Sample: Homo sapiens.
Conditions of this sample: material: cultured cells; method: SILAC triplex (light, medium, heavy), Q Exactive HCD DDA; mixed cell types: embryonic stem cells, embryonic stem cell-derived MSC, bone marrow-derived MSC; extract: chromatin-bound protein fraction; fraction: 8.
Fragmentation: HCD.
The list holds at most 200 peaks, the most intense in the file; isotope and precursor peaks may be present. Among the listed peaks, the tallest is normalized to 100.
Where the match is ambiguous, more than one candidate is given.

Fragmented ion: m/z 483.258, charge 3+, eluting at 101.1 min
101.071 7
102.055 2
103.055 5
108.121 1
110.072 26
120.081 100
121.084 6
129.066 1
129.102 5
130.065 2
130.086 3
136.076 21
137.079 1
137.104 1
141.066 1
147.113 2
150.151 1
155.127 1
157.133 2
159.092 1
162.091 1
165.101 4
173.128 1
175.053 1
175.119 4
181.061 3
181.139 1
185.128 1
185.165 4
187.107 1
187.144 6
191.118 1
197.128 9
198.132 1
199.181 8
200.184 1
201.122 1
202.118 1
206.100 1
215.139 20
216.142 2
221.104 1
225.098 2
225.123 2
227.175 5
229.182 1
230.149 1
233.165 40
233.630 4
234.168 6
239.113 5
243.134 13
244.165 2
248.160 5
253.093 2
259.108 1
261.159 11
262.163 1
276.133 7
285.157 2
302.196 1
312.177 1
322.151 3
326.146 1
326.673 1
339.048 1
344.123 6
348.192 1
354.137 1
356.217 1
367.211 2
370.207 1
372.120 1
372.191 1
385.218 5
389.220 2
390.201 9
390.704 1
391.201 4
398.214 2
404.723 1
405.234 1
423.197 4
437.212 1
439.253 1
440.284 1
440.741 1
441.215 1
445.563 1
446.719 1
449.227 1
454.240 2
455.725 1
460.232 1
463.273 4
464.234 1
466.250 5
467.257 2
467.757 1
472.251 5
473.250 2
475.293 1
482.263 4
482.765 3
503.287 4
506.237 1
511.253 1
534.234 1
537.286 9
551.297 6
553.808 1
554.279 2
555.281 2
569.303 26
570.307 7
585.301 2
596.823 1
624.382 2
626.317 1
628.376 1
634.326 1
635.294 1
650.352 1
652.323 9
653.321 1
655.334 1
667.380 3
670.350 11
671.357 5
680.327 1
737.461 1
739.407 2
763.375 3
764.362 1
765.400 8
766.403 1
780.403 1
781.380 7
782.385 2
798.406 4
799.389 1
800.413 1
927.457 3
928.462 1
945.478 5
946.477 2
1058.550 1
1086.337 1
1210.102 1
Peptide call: FIELFQTPSHTK [0.99]
Mods: none; Molecular formula: C68H102N16O19; Bond coverage: 10 of 11; Protein match: Proliferation marker protein Ki-67 (MKI67, P46013); Taxon: Homo sapiens; Order taken from the database: F1-I2
Fragment assignments: [(101.07, "Q immonium"), (102.06, "E immonium"), (110.07, "H immonium"), (120.08, "F immonium"), (121.08, "F immonium M+1"), (129.10, "y1-H2O+"), (130.09, "y1-NH3+"), (147.11, "y1+"), (215.14, "int IE-CO"), (216.14, "int IE-CO M+1"), (221.10, "int HT-H2O"), (225.10, "int SH"), (225.12, "int IE-H2O"), (230.15, "y2-H2O+"), (233.17, "a2+"), (234.17, "a2+ M+1"), (239.11, "int HT"), (243.13, "int IE"), (248.16, "y2+"), (261.16, "b2+"), (262.16, "b2+ M+1"), (276.13, "int FQ"), (285.16, "y5++"), (322.15, "int PSH"), (326.15, "int SHT"), (326.67, "y6-H2O++"), (356.22, "int IEL"), (367.21, "y3-H2O+"), (372.19, "b3-H2O+"), (385.22, "y3+"), (389.22, "int LFQ"), (390.20, "b3+"), (391.20, "b3+ M+1"), (423.20, "int TPSH"), (454.24, "y4-H2O+"), (464.23, "y8-H2O++"), (472.25, "y4+"), (473.25, "y4+ M+1"), (475.29, "a4+"), (503.29, "b4+"), (551.30, "y5-H2O+"), (569.30, "y5+"), (570.31, "y5+ M+1"), (585.30, "y10-H2O++"), (650.35, "b5+"), (670.35, "y6+"), (671.36, "y6+ M+1"), (780.40, "y7-H2O+"), (781.38, "y7-NH3+"), (782.39, "y7-NH3+ M+1"), (798.41, "y7+"), (927.46, "y8-H2O+"), (928.46, "y8-H2O+ M+1"), (945.48, "y8+"), (946.48, "y8+ M+1"), (1058.55, "y9+")]